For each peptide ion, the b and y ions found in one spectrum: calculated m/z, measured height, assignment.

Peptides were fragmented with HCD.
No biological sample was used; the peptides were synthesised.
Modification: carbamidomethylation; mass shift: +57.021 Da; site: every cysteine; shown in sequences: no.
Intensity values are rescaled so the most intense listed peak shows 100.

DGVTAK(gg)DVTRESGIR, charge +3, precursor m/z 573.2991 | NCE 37
173.056 8 b2
175.119 13 y1
272.124 5 b3
345.224 1 y3
359.204 1 y6^2
373.172 3 b4
409.728 3 y7^2
432.257 8 y4
459.262 24 y8^2
516.775 15 y9^2
561.299 4 y5
637.844 25 y10^2
673.363 44 y11^2
686.347 1 b6
723.887 100 y12^2
773.421 5 y13^2
801.932 2 y14^2
818.448 1 y7

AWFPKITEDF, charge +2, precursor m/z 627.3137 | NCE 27
166.086 30 y1
258.124 100 b2
281.113 15 y2
405.192 9 b3
425.221 3 y7^2
498.755 9 y8^2
511.203 1 y4
743.424 5 b6
752.383 7 y6
844.472 3 b7
849.435 94 y7
973.514 9 b8
996.504 71 y8
1088.541 19 b9

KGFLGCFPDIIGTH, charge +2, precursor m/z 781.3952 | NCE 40
156.077 100 y1
186.124 5 b2
257.124 17 y2
314.146 31 y3
333.192 9 b3
427.230 14 y4
446.276 8 b4
503.298 4 b5
540.314 6 y5
655.341 2 y6
663.328 7 b6
752.394 8 y7
810.397 11 b7
899.462 2 y8
1022.476 13 b9
1116.514 3 y10
1135.560 5 b10

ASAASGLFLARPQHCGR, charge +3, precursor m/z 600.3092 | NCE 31
159.076 14 b2
175.119 3 y1
230.114 9 b3
301.151 4 b4
455.725 1 y7^2
491.243 8 y8^2
547.785 11 y9^2
621.320 36 y10^2
677.862 13 y11^2
706.372 50 y12^2
749.888 100 y13^2
754.341 6 y6
784.394 2 b15^2
785.407 58 y14^2
820.926 40 y15^2
864.442 8 y16^2

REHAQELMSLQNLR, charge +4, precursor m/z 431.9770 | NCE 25
175.119 11 y1
265.656 3 y4^2
288.203 9 y2
311.656 8 b5^2
322.198 4 y5^2
361.506 4 b9^3
376.178 66 b6^2
402.246 50 y3
423.210 4 b3
431.234 12 y7^2
432.720 100 b7^2
494.247 4 b4
498.240 28 b8^2
530.305 74 y4
541.756 39 b9^2
622.306 3 b5
643.389 7 y5
730.421 8 y6
751.348 14 b6
864.432 10 b7
995.473 2 b8

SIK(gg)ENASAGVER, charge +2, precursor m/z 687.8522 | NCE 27
175.119 5 y1
201.123 5 b2
304.162 7 y2
403.230 2 y3
443.261 26 b3
460.251 10 y4
531.289 11 y5
572.304 7 b4
587.794 100 y10^2
618.321 23 y6
644.336 6 y11^2
686.347 3 b5
689.358 17 y7
757.384 6 b6
803.401 36 y8
844.416 2 b7
915.453 5 b8
932.443 59 y9
1071.543 3 b10
1174.581 18 y10
1200.585 2 b11

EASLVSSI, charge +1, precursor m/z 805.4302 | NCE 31
132.102 4 y1
201.087 15 b2
219.134 29 y2
288.119 100 b3
306.166 18 y3
401.203 81 b4
500.271 29 b5
587.304 6 b6

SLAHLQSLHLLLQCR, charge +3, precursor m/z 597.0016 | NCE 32
175.119 11 y1
201.123 35 b2
272.160 3 b3
335.150 6 y2
409.219 15 b4
463.208 24 y3
470.263 26 y7^2
494.272 65 b9^2
522.303 10 b5
526.805 2 y8^2
550.814 24 b10^2
570.321 10 y9^2
576.292 55 y4
607.356 11 b11^2
634.351 10 y10^2
650.362 17 b6
689.376 100 y5
690.893 48 y11^2
737.394 13 b7
759.422 43 y12^2
794.941 45 y13^2
802.460 75 y6
850.478 26 b8
851.483 8 y14^2
939.519 22 y7
987.537 6 b9
1052.603 3 y8
1139.635 10 y9
1267.694 10 y10

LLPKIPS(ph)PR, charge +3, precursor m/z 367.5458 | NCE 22
175.119 1 y1
227.175 22 b2
272.172 34 y2
437.731 100 y7^2
439.170 3 y3
494.273 5 y8^2
536.223 32 y4
649.307 18 y5
777.402 5 y6

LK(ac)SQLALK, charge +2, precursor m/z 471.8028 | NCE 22
147.113 9 y1
260.197 6 y2
284.197 48 b2
331.234 5 y3
371.229 4 b3
415.261 16 y7^2
444.318 3 y4
499.287 2 b4
572.377 4 y5
612.372 2 b5
659.409 100 y6
683.409 5 b6
796.493 4 b7
829.514 15 y7

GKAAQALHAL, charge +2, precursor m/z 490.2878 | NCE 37
132.102 9 y1
186.124 66 b2
203.139 11 y2
257.161 25 b3
328.198 9 b4
340.198 100 y3
389.222 13 b8^2
424.741 1 b9^2
453.282 13 y4
456.257 7 b5
461.777 2 y9^2
524.319 15 y5
527.294 11 b6
640.378 25 b7
652.378 6 y6
723.415 15 y7
777.437 4 b8
794.452 21 y8